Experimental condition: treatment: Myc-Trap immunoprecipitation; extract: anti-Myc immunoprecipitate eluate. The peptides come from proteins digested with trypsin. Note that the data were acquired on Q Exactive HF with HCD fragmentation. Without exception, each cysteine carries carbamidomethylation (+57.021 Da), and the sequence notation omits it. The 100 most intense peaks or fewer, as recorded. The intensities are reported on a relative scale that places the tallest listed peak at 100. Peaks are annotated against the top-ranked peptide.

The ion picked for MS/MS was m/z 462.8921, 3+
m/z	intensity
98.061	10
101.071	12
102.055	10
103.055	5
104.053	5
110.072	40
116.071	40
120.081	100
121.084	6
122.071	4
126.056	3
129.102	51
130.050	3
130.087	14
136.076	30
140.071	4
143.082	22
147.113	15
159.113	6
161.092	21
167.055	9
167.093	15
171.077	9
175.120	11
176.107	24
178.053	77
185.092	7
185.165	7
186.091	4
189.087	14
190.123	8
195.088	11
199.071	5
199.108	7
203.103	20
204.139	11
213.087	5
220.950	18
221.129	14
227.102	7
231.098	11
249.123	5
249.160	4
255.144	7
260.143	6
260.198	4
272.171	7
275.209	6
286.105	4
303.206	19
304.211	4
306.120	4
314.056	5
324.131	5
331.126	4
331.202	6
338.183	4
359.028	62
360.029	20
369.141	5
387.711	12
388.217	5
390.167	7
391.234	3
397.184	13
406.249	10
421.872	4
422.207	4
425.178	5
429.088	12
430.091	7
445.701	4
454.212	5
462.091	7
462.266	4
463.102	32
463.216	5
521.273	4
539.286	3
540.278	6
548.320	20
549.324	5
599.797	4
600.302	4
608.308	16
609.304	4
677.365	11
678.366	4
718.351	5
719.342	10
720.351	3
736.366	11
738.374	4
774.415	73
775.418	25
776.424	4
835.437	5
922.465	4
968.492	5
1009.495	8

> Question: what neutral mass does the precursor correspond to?
Mass (neutral) 1385.654 Da, computed as (m/z − 1.00728) × 3.

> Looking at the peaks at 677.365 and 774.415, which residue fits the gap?
The residue mass of proline (P) is 97.053, which matches the gap of 97.050.

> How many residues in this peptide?
12 residues in total.

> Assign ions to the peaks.
y1 +R = 175.120, y2 +P = 272.171, y4 +YL = 548.320, y5 +E = 677.365, y6 +P = 774.415, y6++ = 387.711, y8 +GH = 968.492, y10++ +TE = 599.797, b2 +ST = 189.087, y2-NH3 = 255.144, b2-H2O = 171.077, a2 = 161.092, internal EGH-H2O = 306.120, internal EGH = 324.131, internal PEY = 390.167, internal TEGH = 425.178, internal PEYLP = 600.302, immonium E = 102.055, immonium H = 110.072, immonium Y = 136.076, y4 isotope = 549.324, y5 isotope = 678.366, y6 isotope = 775.418, y6 2nd isotope = 776.424

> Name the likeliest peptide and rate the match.
STTEGHPEYLPR (prob. 99%)

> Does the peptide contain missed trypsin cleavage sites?
None present.

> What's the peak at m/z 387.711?
m/z 387.711 is y6++: the last 6 residues (PEYLPR), charge 2+.